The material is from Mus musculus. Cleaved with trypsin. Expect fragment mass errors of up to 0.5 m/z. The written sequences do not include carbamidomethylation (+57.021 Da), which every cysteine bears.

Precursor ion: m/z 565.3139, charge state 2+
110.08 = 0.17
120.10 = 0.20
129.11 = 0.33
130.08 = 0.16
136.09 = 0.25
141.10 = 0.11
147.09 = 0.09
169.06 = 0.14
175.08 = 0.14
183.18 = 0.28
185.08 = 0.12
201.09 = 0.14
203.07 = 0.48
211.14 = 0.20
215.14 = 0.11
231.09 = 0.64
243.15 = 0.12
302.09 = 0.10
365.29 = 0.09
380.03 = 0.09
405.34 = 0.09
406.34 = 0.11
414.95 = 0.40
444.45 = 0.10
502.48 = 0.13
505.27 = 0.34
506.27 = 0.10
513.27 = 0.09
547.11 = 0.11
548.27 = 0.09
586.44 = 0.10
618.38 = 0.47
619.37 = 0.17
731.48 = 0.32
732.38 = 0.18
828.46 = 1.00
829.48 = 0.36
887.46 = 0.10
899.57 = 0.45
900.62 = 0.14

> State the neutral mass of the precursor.
Evaluating 2 × (m/z − 1.00728) gives 1128.613 Da.

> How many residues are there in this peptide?
It contains 10 residues.

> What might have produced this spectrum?
TEAPLLTQTR (prob. 99%)

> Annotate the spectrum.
[(175.08, "y1"), (505.27, "y4"), (618.38, "y5"), (731.48, "y6"), (828.46, "y7"), (414.95, "y7^2+"), (899.57, "y8"), (231.09, "b2"), (302.09, "b3"), (203.07, "a2"), (506.27, "y4 isotope"), (619.37, "y5 isotope"), (732.38, "y6 isotope"), (829.48, "y7 isotope"), (900.62, "y8 isotope")]

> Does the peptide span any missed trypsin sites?
None were missed.

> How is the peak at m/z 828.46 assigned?
The identity of the m/z 828.46 peak is y7: the last 7 residues (PLLTQTR), charge 1+.

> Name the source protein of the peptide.
Sodium channel modifier 1 (Scnm1, Q8K136), residues 101 to 110.